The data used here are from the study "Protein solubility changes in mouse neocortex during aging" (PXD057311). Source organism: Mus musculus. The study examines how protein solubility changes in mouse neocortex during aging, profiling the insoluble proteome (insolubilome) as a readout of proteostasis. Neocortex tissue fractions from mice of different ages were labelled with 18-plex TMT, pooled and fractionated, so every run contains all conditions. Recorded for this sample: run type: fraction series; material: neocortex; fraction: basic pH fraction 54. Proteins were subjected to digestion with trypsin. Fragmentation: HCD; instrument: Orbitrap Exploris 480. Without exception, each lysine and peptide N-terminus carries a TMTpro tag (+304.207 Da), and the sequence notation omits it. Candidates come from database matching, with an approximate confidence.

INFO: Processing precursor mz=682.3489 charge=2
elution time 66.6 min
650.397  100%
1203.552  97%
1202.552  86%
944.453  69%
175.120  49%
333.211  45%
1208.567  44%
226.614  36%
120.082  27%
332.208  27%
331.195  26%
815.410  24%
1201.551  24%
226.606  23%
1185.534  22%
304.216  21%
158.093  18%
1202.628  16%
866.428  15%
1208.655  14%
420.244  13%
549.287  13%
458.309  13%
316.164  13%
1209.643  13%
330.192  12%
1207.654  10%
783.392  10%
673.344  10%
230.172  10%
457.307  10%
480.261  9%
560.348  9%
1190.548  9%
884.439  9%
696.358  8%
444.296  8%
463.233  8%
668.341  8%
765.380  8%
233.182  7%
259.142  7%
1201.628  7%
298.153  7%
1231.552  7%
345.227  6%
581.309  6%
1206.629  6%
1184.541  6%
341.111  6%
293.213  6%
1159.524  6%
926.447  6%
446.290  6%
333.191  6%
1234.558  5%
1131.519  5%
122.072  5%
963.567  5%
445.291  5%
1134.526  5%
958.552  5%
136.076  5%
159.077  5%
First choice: DEFSTFGTR
Confidence: 0.99
Mods: only the fixed ones
Formula: C54[13C]7H91N13[15N]2O20
Calculated monoisotopic mass: 1362.6740 Da
Precursor error: +6.8 ppm
Explained intensity: 30%
Bond coverage: 7 of 8
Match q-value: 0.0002
Protein match: Calcium homeostasis endoplasmic reticulum protein (Cherp, Q8CGZ0)
Protein's organism: Mus musculus
Fragment annotation: 120.082 imm(F); 158.093 y1-17; 175.120 y1; 259.142 y2-17; 316.164 y3-17; 333.191 y3; 420.244 b1; 463.233 y4-17; 480.261 y4; 549.287 b2; 581.309 y5; 668.341 y6; 673.344 prec-18(2+); 696.358 b3; 765.380 b4-18; 783.392 b4; 815.410 y7; 866.428 b5-18; 884.439 b5; 926.447 y8-18; 944.453 y8